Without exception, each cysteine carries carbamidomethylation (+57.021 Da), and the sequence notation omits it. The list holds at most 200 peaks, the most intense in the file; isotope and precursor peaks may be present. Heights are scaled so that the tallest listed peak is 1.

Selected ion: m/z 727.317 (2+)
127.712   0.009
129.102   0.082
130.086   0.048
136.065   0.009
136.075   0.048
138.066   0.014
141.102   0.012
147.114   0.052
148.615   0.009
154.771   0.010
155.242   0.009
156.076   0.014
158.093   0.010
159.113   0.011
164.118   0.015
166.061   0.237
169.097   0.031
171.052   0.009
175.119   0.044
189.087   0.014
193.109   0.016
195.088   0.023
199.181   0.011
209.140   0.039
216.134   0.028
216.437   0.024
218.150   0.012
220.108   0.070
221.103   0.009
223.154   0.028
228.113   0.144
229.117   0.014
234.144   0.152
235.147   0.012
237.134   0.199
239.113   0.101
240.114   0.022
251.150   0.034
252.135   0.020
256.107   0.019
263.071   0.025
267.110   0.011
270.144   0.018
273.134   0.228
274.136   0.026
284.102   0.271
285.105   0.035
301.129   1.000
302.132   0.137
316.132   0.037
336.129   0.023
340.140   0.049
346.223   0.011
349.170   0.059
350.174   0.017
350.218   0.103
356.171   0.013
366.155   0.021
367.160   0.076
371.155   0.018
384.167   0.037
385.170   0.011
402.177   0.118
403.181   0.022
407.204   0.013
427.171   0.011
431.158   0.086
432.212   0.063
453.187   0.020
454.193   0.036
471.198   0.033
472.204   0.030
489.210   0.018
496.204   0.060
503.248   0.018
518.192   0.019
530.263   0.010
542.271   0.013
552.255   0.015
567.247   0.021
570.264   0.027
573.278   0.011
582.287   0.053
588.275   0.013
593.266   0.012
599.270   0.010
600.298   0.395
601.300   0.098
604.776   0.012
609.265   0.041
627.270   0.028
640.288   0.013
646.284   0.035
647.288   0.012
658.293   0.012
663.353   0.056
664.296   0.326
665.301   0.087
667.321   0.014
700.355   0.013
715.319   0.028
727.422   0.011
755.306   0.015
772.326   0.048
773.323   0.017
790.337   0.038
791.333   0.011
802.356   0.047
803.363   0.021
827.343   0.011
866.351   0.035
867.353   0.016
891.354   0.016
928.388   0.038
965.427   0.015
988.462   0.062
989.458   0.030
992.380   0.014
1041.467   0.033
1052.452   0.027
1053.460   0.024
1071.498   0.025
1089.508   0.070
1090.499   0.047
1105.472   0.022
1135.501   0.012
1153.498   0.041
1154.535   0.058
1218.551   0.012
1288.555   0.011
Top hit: YHTSVSDPAM(ox)DSK
Conf.: 99%
PTMs: oxidation on M10
Theoretical neutral mass: 1452.6191 Da
Matched intensity: 63%
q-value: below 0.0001
Protein: 2-oxoglutarate dehydrogenase E1 component (sucA, B4ESQ9)
Position in protein: 75-87
Protein's organism: Proteus mirabilis
Residues whose order the peaks leave open: Y1-H2, S6-D7
Annotation: [(129.102, "y1-H2O"), (130.086, "y1-NH3"), (136.075, "Imm-Y"), (141.102, "int(PA-CO)"), (147.114, "y1"), (169.097, "int(PA)"), (189.087, "int(TS)"), (216.134, "y2-H2O"), (221.103, "int(HT-H2O)"), (234.144, "y2"), (235.147, "y2 iso1"), (239.113, "int(HT)"), (240.114, "int(HT) iso1"), (263.071, "int(M(ox)D)"), (273.134, "a2"), (274.136, "a2 iso1"), (301.129, "b2"), (302.132, "int(VSD)"), (316.132, "int(PAM(ox))"), (349.170, "y3"), (350.174, "y3 iso1"), (371.155, "int(SDPA)"), (384.167, "b3-H2O"), (385.170, "b3-H2O iso1"), (402.177, "b3"), (403.181, "b3 iso1"), (431.158, "int(DPAM(ox))"), (471.198, "b4-H2O"), (489.210, "b4"), (496.204, "y4"), (503.248, "y5-CH4SO"), (518.192, "int(PAM(ox)DS)"), (567.247, "y5"), (570.264, "b5-H2O"), (588.275, "b5"), (600.298, "y6-CH4SO"), (601.300, "y6-CH4SO iso1"), (646.284, "y6-H2O"), (647.288, "y6-H2O iso1"), (664.296, "y6"), (665.301, "y6 iso1"), (715.319, "y7-CH4SO"), (772.326, "b7-H2O"), (773.323, "b7-H2O iso1"), (790.337, "b7"), (802.356, "y8-CH4SO"), (803.363, "y8-CH4SO iso1"), (866.351, "y8"), (867.353, "y8 iso1"), (965.427, "y9"), (988.462, "y10-CH4SO"), (989.458, "y10-CH4SO iso1"), (1041.467, "b10-CH4SO"), (1052.452, "y10"), (1053.460, "y10 iso1"), (1089.508, "y11-CH4SO"), (1105.472, "b10"), (1135.501, "y11-H2O"), (1153.498, "y11")]

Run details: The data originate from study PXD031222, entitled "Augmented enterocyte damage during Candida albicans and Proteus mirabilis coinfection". The study's record names Candida albicans and Proteus mirabilis HI4320. Sample conditions: strain: HI4320; medium: KBM cell culture medium; treatment: none (unconditioned medium); time: 5 h. Protease: trypsin. The instrument was Q Exactive HF.